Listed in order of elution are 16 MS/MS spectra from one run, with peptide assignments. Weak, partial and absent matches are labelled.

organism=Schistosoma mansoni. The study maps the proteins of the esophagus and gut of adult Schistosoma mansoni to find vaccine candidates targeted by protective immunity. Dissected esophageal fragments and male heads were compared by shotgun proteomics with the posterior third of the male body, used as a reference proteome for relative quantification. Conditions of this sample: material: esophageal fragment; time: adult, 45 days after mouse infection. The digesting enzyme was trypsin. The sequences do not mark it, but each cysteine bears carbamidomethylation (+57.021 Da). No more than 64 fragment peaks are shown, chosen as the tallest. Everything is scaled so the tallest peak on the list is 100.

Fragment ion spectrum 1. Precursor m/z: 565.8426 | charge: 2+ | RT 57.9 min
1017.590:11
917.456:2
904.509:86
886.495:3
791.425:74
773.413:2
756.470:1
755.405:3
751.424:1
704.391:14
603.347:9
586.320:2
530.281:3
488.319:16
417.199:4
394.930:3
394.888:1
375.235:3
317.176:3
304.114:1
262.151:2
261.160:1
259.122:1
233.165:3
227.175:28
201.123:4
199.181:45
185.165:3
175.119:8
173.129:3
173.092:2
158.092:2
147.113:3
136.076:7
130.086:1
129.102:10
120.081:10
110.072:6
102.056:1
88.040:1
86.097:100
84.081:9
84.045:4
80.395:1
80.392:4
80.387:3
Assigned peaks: y1 at 175.12 | y2 at 262.15 | y3 at 375.24 | y4 at 488.32 | y5 at 603.35 | y6 at 704.39 | y7 at 791.43 | y8 at 904.51 | y9 at 1017.59 | b2 at 227.18 | y1-NH3 at 158.09 | y5-NH3 at 586.32 | y7-H2O at 773.41 | y8-H2O at 886.50 | a2 at 199.18 | internal IS-CO at 173.13 | internal IS at 201.12 | internal STD at 304.11 | internal ISTD at 417.20 | Imm-L/I at 86.10 | Imm-D at 88.04
Possible peptides:
- ILISTDLLSR	very high
Molecular formula: C50H91N13O16
Calculated mass: 1129.6707 Da

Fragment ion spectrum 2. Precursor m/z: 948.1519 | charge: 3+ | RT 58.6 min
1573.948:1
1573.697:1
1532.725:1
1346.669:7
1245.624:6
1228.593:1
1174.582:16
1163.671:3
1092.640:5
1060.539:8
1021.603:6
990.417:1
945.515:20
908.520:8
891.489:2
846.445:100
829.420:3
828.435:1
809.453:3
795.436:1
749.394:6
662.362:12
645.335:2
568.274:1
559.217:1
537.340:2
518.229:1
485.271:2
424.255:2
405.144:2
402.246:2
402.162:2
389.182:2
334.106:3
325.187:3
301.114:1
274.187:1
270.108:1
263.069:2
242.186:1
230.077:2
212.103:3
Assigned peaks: y2 at 274.19 | y3 at 402.25 | y5 at 662.36 | y6 at 749.39 | y7 at 846.45 | y8 at 945.52 | y9 at 1060.54 | y10 at 1174.58 | y11 at 1245.62 | y12 at 1346.67 | y14 at 1532.73 | b2 at 242.19 | b4 at 485.27 | b7 at 809.45 | b8 at 908.52 | b9 at 1021.60 | b10 at 1092.64 | b11 at 1163.67 | y5-NH3 at 645.34 | y7-H2O at 828.44 | y7-NH3 at 829.42 | y11-NH3 at 1228.59 | b8-NH3 at 891.49 | internal PN at 212.10 | internal ND at 230.08 | internal M[Oxidation]D at 263.07 | internal AND at 301.11 | internal PNL at 325.19 | internal AM[Oxidation]D at 334.11 | internal PYQ at 389.18 | internal TAND at 402.16 | internal AAM[Oxidation]D at 405.14 | internal PNLV at 424.26 | internal PNLVL at 537.34
Possible peptides:
- LKNEPNLVLAAM[Oxidation]DATANDVPSPYQVR	very high
Molecular formula: C123H200N34O41S
Calculated mass: 2841.4331 Da

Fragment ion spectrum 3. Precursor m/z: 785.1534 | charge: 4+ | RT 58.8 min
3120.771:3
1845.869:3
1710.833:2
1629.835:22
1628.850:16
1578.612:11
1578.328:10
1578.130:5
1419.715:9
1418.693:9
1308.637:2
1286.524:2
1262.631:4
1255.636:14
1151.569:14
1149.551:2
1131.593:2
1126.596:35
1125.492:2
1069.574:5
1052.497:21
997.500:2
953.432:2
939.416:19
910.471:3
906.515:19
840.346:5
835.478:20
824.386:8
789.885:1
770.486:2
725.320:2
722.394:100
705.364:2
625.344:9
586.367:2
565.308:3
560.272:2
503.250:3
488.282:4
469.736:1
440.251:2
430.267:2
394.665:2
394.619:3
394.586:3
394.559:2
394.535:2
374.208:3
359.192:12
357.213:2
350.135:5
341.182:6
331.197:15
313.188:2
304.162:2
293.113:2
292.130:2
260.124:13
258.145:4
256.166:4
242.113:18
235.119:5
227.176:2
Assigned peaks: y2 at 304.16 | y4 at 488.28 | y5 at 625.34 | y6 at 722.39 | y7 at 835.48 | y8 at 906.52 | y9 at 1069.57 | y10 at 1126.60 | y11 at 1255.64 | y12 at 1418.69 | y14 at 1628.85 | b3 at 260.12 | b4 at 359.19 | y6-NH3 at 705.36 | b3-H2O at 242.11 | b4-H2O at 341.18 | b5-H2O at 440.25 | b20-H2O 2+ at 997.50 | a4 at 331.20 | internal PH at 235.12 | internal GVV at 256.17 | internal TGV at 258.15 | internal GYA at 292.13 | internal YE at 293.11 | internal YEG at 350.14 | internal TGVV at 357.21 | internal PIY at 374.21 | internal PIYE at 503.25 | internal PIYEG at 560.27
Possible peptides:
- TTGVVLDSGDGVTHAVPIYEGYALPHAIER	high
Molecular formula: C140H217N37O45
Calculated mass: 3136.5829 Da

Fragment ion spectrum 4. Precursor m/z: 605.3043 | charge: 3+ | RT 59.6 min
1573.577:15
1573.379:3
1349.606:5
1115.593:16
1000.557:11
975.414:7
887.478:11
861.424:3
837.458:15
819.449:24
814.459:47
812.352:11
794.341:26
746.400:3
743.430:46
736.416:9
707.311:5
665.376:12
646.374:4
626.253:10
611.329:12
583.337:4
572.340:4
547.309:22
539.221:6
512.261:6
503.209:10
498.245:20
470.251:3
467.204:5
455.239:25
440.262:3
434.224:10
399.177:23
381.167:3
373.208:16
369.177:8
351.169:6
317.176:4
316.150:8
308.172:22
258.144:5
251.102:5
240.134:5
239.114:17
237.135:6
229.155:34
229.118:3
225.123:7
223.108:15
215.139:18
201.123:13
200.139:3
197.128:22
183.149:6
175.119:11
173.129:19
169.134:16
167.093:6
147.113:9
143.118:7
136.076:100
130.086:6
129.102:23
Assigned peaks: y2 at 229.16 | b2 at 239.11 | b5 at 539.22 | b6 at 626.25 | b8 at 812.35 | b9 at 975.41 | b12 at 1349.61 | b7-H2O at 707.31 | b8-H2O at 794.34 | internal ESV at 316.15 | internal FNH at 399.18 | internal FNHV at 498.25 | internal LFNH at 512.26 | Imm-Y at 136.08
Possible peptides:
- THNGESVSYLFNHVPL	high
Molecular formula: C82H120N22O25
Calculated mass: 1812.8795 Da

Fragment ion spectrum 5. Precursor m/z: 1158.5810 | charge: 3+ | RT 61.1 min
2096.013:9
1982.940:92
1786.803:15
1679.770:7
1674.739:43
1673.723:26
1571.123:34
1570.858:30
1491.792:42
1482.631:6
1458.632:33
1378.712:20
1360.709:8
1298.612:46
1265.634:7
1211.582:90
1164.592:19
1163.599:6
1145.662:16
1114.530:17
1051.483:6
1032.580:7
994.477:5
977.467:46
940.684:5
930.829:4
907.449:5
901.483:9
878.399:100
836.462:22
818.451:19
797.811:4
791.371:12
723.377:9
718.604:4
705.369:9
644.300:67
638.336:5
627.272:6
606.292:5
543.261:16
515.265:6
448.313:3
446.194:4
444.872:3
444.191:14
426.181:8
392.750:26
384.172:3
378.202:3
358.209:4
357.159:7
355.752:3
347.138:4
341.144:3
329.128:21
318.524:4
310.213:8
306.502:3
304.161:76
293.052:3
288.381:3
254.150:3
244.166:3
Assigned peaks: y2 at 304.16 | y5 at 644.30 | y6 at 791.37 | y7 at 878.40 | y8 at 977.47 | y9 at 1114.53 | y10 at 1211.58 | y10 2+ at 606.29 | y11 at 1298.61 | y12 at 1458.63 | y14 at 1673.72 | y15 at 1786.80 | y17 at 1982.94 | y18 at 2096.01 | b3 at 347.14 | b4 at 444.19 | b5 at 543.26 | b9 at 907.45 | b10 at 994.48 | b11 at 1051.48 | b12 at 1164.59 | b13 at 1265.63 | b14 at 1378.71 | b15 at 1491.79 | y5-NH3 at 627.27 | b3-H2O at 329.13 | b4-H2O at 426.18 | b6-H2O at 638.34 | b14-H2O at 1360.71 | b16-H2O at 1570.86 | a5 at 515.27 | internal PVI at 310.21 | internal PQD at 341.14 | internal CPV at 357.16 | y14 M+1 at 1674.74
Possible peptides:
- VSCPVIGGHSGITILPVISQCSPHVSFPQDER	very high
Molecular formula: C151H241N43O47S2
Calculated mass: 3472.7231 Da

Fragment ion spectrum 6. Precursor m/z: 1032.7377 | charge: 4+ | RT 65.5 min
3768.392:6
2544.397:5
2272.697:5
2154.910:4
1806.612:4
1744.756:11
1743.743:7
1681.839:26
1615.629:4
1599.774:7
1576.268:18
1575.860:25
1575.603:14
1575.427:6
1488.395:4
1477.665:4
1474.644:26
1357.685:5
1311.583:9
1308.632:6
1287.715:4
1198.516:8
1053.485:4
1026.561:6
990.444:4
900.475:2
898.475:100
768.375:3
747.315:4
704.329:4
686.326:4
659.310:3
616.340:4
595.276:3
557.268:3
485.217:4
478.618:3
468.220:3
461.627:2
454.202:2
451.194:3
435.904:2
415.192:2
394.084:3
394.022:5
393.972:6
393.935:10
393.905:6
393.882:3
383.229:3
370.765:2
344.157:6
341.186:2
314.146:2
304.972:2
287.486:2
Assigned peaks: y6 at 616.34 | y9 at 898.48 | y10 at 1026.56 | y16 at 1681.84 | b7 at 557.27 | b8 at 704.33 | b6-H2O at 468.22 | b8-H2O at 686.33 | internal GGQA at 314.15 | internal TGGQ at 344.16 | internal PQCV at 485.22 | internal PQCVFD at 747.32
Possible peptides:
- AATGGQAFPQCVFDHWQIYPGDPLDENSKPGQAVAEAR	low

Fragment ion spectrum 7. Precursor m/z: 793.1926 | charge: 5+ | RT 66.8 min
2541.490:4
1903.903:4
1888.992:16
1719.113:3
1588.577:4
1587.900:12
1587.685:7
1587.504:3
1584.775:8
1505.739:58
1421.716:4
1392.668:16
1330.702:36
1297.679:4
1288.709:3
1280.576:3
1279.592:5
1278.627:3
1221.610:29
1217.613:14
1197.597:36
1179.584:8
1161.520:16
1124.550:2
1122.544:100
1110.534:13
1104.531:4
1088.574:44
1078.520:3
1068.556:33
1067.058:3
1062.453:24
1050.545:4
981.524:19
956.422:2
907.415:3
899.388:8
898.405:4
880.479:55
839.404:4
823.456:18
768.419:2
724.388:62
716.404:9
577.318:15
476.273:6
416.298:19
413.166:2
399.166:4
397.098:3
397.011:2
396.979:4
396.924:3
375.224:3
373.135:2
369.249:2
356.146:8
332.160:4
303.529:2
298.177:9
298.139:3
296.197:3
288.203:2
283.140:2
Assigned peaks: y3 at 375.22 | y4 at 476.27 | y5 at 577.32 | y6 at 724.39 | y7 at 823.46 | y8 at 880.48 | y9 at 981.52 | y10 at 1068.56 | y11 at 1197.60 | b7 at 839.40 | b9 at 1110.53 | b11 at 1278.63 | b12 at 1392.67 | b13 at 1505.74 | b16 at 1903.90 | y10-H2O at 1050.55 | y11-H2O at 1179.58 | y20-H2O 2+ at 1078.52 | b3-H2O at 296.20 | b14-H2O at 1584.78 | internal PAN at 283.14 | internal DGAE at 373.14 | internal PWD at 399.17
Possible peptides:
- LISVHCERDPANIPWDKDGAEYVVESTGVFTTIDK	high
Molecular formula: C175H269N45O58S
Calculated mass: 3960.9204 Da

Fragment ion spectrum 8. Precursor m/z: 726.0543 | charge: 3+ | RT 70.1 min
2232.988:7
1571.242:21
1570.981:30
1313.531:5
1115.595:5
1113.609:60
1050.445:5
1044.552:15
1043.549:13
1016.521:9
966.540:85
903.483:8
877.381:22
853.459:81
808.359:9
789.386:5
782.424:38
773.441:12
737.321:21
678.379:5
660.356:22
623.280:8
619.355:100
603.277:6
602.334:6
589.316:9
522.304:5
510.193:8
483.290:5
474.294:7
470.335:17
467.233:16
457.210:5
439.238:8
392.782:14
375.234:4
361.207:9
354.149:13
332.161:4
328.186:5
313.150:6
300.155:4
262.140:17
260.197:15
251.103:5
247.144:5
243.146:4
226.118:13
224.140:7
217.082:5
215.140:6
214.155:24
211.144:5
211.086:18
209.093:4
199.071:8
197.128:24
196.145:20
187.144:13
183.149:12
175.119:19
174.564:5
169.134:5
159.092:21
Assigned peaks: y1 at 175.12 | y3 at 375.23 | y4 at 522.30 | y5 at 619.36 | y6 at 782.42 | y7 at 853.46 | y8 at 966.54 | y9 at 1113.61 | y11 2+ at 678.38 | y5-NH3 at 602.33 | b2-H2O at 224.14 | b5-H2O at 603.28 | a2 at 214.16 | internal SE-H2O at 199.07 | internal SE at 217.08 | internal NK at 243.15 | internal YS at 251.10 | internal AYP at 332.16
Possible peptides:
- QLYSEISNKFLAYPFSLR	very high
Molecular formula: C103H154N24O28
Calculated mass: 2175.1364 Da

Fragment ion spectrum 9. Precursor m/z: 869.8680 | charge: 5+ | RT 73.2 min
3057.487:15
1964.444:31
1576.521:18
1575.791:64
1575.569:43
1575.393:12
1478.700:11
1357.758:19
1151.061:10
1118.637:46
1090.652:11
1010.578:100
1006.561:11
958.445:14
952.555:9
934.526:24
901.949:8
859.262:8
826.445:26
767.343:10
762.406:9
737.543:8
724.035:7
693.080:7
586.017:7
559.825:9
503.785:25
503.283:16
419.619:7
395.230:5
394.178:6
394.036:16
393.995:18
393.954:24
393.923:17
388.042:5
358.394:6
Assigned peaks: y9 at 1010.58 | y12 at 1357.76 | b9 at 934.53 | b10 2+ at 503.28 | b11 at 1118.64 | b11 2+ at 559.83 | a11 at 1090.65 | internal PTPV at 395.23
Possible peptides:
- RVVSHGALNAIPTPVFSSALSFYDGIKCPHLPANLIQAQR	low

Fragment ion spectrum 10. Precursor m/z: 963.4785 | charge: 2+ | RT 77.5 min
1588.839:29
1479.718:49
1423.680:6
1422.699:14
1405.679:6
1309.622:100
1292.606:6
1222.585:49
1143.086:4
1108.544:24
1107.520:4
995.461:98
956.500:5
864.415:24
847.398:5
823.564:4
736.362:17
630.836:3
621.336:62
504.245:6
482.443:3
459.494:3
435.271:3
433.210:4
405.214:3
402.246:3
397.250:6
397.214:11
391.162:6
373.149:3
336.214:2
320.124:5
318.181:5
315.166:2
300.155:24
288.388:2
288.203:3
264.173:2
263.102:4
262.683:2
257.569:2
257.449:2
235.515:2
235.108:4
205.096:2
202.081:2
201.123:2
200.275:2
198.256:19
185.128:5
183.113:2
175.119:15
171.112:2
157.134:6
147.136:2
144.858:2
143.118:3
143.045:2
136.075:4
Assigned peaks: y1 at 175.12 | y2 at 288.20 | y3 at 435.27 | y5 at 621.34 | y6 at 736.36 | y7 at 864.42 | y8 at 995.46 | y9 at 1108.54 | y10 at 1222.59 | y11 at 1309.62 | y12 at 1422.70 | y13 at 1479.72 | b2 at 185.13 | b3 at 300.16 | b5 at 504.25 | y7-NH3 at 847.40 | y12-NH3 at 1405.68 | a2 at 157.13 | internal GL-CO at 143.12 | internal GL at 171.11 | internal LS-H2O at 183.11 | internal LS at 201.12 | internal SN at 202.08 | internal FG at 205.10 | internal DF-CO at 235.11 | internal DF at 263.10 | internal LSN at 315.17 | internal FGL at 318.18 | internal DFG at 320.12 | internal ADFG at 391.16 | internal FGLS at 405.21 | internal DFGL at 433.21
Possible peptides:
- IADFGLSNIMQDGEFLR	very high
Molecular formula: C85H132N22O27S
Calculated mass: 1924.9353 Da

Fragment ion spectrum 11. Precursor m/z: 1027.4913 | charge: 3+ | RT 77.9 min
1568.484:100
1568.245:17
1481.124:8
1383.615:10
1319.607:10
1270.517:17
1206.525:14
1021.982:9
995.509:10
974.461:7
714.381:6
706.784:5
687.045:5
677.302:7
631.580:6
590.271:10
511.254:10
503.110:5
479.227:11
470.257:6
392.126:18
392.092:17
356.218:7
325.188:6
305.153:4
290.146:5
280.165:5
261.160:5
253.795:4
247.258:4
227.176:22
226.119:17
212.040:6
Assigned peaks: y2 at 290.15 | y4 at 590.27 | y5 at 677.30 | y10 at 1270.52 | y11 at 1383.62 | b2 at 227.18 | b3 at 356.22 | b6 at 714.38 | y10-CH4SO at 1206.53 | y11-CH4SO at 1319.61 | internal PQV at 325.19 | internal PQVAD at 511.25
Possible peptides:
- LLEMNLMSAPQVADAILGNQM[Oxidation]FSHYDR	high
Molecular formula: C133H210N36O42S3
Calculated mass: 3079.4565 Da

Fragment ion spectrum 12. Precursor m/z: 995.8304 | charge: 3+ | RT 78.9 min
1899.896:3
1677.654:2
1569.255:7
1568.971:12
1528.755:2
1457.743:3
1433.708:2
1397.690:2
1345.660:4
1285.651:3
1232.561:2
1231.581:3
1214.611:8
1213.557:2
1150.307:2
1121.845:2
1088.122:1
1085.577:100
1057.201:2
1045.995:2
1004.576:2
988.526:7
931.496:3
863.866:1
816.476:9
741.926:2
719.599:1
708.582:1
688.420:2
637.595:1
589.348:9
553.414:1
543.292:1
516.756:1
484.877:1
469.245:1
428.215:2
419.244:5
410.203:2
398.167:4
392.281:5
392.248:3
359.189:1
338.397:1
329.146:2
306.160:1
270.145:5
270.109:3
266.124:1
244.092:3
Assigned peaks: y2 at 306.16 | y3 at 419.24 | y5 at 589.35 | y6 at 688.42 | y7 at 816.48 | y8 at 931.50 | y9 at 988.53 | y10 at 1085.58 | y10 2+ at 543.29 | y11 at 1214.61 | y12 at 1285.65 | y14 at 1528.76 | b11 at 1231.58 | b13 at 1457.74 | b3-H2O at 270.15 | b5-H2O at 428.22 | b11-H2O at 1213.56 | b26-NH3 2+ at 1397.69 | internal DQ at 244.09 | internal HQ at 266.12 | internal PGD at 270.11 | internal QAE at 329.15 | internal PGDQ at 398.17
Possible peptides:
- STVTGIEMFHQLLDQAEPGDQVGILMR	high
Molecular formula: C129H209N35O42S2
Calculated mass: 2984.4736 Da

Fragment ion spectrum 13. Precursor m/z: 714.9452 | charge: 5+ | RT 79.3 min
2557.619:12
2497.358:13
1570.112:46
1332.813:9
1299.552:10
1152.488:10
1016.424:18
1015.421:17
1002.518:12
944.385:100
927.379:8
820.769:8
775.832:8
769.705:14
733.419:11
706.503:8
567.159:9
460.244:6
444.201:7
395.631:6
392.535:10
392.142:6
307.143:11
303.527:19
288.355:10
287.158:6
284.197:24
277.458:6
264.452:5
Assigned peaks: y2 at 307.14 | y3 at 444.20 | y7 at 944.39 | y8 at 1015.42 | y9 at 1152.49 | y10 at 1299.55 | b3 at 284.20 | internal FDE at 392.14 | y8 M+1 at 1016.42
Possible peptides:
- LVALNFDEIVNNEEKDVMVVFHAPWCGHCK	low

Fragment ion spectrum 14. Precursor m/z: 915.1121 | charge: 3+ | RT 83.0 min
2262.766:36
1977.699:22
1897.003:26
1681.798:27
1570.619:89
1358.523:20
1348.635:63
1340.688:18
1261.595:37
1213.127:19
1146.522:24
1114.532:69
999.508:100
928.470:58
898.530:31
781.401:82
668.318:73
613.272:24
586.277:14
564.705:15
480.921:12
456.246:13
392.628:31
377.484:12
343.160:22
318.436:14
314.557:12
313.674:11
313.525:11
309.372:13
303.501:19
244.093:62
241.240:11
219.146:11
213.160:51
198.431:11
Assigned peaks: y5 at 668.32 | y6 at 781.40 | y7 at 928.47 | y8 at 999.51 | y9 at 1114.53 | y10 at 1261.60 | y11 at 1348.64 | y14 at 1681.80 | b2 at 213.16 | b4 at 456.25 | internal NE at 244.09 | internal VNE at 343.16 | internal PGHTGY at 613.27
Possible peptides:
- IVNEVDPGHTGYISFDAFLNFMTR	high
Molecular formula: C125H183N31O37S
Calculated mass: 2742.3112 Da

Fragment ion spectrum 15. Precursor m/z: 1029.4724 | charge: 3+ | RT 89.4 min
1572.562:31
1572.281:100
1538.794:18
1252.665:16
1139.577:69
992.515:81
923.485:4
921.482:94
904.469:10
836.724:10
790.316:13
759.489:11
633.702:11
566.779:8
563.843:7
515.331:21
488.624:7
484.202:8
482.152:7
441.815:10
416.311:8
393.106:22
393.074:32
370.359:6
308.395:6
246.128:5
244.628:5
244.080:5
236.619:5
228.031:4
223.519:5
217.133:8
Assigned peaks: y4 at 515.33 | y8 at 921.48 | y9 at 992.52 | y10 at 1139.58 | y11 at 1252.67 | y14 at 1538.79 | b5 at 484.20
Possible peptides:
- [Gln->pyro-Glu]-QSTPSCTCLAWSADGQTLFAGFSDNLIR	high
Molecular formula: C133H200N36O45S2
Calculated mass: 3085.3910 Da

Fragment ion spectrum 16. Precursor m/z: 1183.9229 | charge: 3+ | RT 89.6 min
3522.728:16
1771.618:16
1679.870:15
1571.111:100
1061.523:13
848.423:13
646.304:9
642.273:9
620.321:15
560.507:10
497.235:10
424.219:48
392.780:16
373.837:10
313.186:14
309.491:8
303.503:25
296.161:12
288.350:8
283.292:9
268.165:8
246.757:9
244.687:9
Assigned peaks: y5 at 620.32 | y7 at 848.42 | y9 at 1061.52 | b3 at 296.16 | b4 at 424.22 | a3 at 268.17 | internal LAQ at 313.19
Possible peptides:
- [Gln->pyro-Glu]-QLAQIDGTLNTIDSHIEALENAGTNVEVLNAM[Oxidation]R	low